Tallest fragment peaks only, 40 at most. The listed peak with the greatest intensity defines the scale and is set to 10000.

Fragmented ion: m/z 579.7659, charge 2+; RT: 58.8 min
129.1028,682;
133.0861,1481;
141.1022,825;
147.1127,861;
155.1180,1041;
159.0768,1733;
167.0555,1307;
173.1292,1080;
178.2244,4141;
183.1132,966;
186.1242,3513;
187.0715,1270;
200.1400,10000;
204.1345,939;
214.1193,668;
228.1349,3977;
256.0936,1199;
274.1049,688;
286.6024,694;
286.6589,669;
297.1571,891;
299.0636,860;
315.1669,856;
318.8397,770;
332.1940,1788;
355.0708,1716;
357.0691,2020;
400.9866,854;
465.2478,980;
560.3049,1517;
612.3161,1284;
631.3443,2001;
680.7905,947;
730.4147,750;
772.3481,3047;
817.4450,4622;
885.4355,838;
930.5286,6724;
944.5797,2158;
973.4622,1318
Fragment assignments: {"y1 +K": 147.11, "y2 +G": 204.13, "y5 +GFG": 465.25, "y6 +F": 612.32, "y7 +C[Carbamidomethyl]": 772.35, "y8 +I": 885.44, "b2 +DA": 187.07, "b3 +S": 274.10, "y1-H2O": 129.10, "y2-H2O": 186.12, "b3-H2O": 256.09, "a2": 159.08}
Best match: DASIC[Carbamidomethyl]FGFGGK [secure, 99%]
Modifications: carbamidomethylation on C5; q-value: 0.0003; From protein: Protein transport protein SEC31, putative (PBANKA_0311000, A0A509ACF2); Precursor neutral mass: 1157.517 Da; Stretches of unproven order: D1-A2, G7-G9

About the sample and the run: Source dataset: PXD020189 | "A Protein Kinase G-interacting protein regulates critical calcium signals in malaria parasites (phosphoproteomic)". Organism: Plasmodium berghei ANKA. Sample details: strain: ANKA. Enzyme: trypsin. Instrument of acquisition: Orbitrap Fusion Lumos.